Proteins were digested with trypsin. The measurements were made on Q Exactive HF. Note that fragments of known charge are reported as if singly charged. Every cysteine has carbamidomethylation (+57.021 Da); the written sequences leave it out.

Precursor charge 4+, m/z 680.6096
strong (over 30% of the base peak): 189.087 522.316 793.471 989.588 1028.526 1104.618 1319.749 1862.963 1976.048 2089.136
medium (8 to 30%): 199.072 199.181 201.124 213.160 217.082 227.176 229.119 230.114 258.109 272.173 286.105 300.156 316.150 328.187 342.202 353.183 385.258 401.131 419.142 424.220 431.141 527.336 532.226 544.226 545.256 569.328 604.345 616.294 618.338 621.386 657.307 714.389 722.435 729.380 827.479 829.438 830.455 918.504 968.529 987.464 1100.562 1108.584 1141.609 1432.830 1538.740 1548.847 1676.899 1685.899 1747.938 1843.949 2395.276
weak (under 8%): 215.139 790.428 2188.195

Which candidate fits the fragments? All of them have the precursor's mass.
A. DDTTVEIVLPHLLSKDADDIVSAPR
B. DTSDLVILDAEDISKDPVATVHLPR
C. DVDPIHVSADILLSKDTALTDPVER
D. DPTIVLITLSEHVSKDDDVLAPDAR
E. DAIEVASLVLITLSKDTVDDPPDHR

B, which is DTSDLVILDAEDISKDPVATVHLPR. Matched b and y ion counts: 4 for A, 19 for B, 1 for C, 0 for D and 1 for E.

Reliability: very high, 99%
Peak assignments: y2 at 272.173; y3 at 385.258; y4 at 522.316; y5 at 621.386; y6 at 722.435; y7 at 793.471; y9 at 989.588; y10 at 1104.618; y12 at 1319.749; y13 at 1432.830; y15 at 1676.899; y16 at 1747.938; y17 at 1862.963; y18 at 1976.048; y19 at 2089.136; y20 at 2188.195; b2 at 217.082; b4 at 419.142; b5 at 532.226; b2-H2O at 199.072; b3-H2O at 286.105; b4-H2O at 401.131; a2 at 189.087; int IL-CO at 199.181; int IS at 201.124; int LV at 213.160; int IL at 227.176; int DL at 229.119; int LDA at 300.156; int SDL at 316.150; int DLV at 328.187; int ILD at 342.202; int DAED at 431.141